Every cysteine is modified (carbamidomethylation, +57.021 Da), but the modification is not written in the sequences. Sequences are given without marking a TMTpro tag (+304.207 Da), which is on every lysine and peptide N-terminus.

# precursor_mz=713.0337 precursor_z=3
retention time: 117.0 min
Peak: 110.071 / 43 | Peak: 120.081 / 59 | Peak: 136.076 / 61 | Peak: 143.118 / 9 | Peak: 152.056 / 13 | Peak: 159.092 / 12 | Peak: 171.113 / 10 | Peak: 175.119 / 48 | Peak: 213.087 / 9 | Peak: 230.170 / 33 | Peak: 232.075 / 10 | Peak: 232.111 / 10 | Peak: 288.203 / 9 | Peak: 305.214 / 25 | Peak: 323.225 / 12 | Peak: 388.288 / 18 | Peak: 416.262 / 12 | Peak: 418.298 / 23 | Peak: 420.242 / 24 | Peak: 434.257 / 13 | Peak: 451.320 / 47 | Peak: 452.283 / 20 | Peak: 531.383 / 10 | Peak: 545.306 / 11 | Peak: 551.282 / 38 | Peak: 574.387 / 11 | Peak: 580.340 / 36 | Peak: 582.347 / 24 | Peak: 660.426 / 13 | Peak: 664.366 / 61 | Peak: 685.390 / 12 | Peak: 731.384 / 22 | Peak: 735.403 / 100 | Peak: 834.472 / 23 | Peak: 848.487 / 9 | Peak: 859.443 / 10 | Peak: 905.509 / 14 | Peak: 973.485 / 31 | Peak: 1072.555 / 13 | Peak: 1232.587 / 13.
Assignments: b4+ (735.403), b3+ (664.366), y1+ (175.119), b2+ (551.282), y7+ (973.485), whole tag (305.214), b1+ (420.242), b5+ (834.472), y5+ (731.384), b6+ (905.509), y8+ (1072.555), y9+ (1232.587), y3+ (416.262), imm W (159.092), y4+ (545.306), y6+ (859.443), internal AC (232.075), internal AV (171.113), y2+ (288.203), internal AV-CO (143.118)
Rank 1: DMLAVACVNQWEQLR 0.99
Monoisotopic mass: 2136.0781 Da; Precursor mass error: +0.6 ppm; Backbone bonds with an ion: 14 of 14; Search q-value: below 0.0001; Protein: E3 ubiquitin-protein ligase TRIM47 (TRIM47, Q96LD4); Position in protein: 371-385; Taxon: Homo sapiens; Neutral mass: 2136.079 Da; Order taken from the database: none

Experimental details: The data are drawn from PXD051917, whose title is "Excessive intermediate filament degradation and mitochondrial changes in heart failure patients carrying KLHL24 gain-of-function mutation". This one is from Homo sapiens. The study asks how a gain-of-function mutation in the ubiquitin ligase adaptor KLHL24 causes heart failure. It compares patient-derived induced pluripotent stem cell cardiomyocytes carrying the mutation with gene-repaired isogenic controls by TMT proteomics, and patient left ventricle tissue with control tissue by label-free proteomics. The protease used was trypsin. These are HCD spectra acquired on Orbitrap Exploris 480.